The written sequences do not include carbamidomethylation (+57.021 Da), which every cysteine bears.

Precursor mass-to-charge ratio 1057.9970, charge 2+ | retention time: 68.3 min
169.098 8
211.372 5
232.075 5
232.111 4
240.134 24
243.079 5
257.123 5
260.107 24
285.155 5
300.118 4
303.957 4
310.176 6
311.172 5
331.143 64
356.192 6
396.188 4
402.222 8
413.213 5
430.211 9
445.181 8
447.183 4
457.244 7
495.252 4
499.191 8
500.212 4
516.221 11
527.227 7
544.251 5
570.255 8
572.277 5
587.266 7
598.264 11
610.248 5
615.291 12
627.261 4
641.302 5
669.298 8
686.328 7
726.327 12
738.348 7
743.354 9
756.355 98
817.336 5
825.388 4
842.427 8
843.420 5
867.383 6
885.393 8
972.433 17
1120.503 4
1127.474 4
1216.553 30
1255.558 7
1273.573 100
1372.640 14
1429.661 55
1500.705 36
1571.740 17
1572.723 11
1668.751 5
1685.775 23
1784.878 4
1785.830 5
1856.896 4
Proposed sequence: VCAVNAAGVGPFSEPSDFYK, probability 99%
Calculated monoisotopic mass: 2113.9779 Da
Precursor error: +0.7 ppm
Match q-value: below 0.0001
Protein's organism: Mus musculus
Observed mass: 2113.979 Da
Explained peaks:
310.176  y2 +YK
457.244  y3 +F
572.277  y4 +D
756.355  y6 +PS
885.393  y7 +E
972.433  y8 +S
1216.553  y10 +PF
1273.573  y11 +G
1372.640  y12 +V
1429.661  y13 +G
1500.705  y14 +A
1571.740  y15 +A
1685.775  y16 +N
260.107  b2 +VC
331.143  b3 +A
430.211  b4 +V
544.251  b5 +N
615.291  b6 +A
686.328  b7 +A
743.354  b8 +G
842.427  b9 +V
738.348  y6-H2O
867.383  y7-H2O
1255.558  y11-H2O
1668.751  y16-NH3
527.227  b5-NH3
598.264  b6-NH3
669.298  b7-NH3
726.327  b8-NH3
825.388  b9-NH3
232.111  a2
232.075  internal CA
257.123  internal NAA
285.155  internal AVN
300.118  internal PSD
311.172  internal GVGP
356.192  internal AVNA
610.248  internal PSDFY

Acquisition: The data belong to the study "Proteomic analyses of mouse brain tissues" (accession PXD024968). The sample under study is from Mus musculus. Proteins were digested with trypsin. The mass spectrometer used was Q Exactive HF, with HCD as the fragmentation method.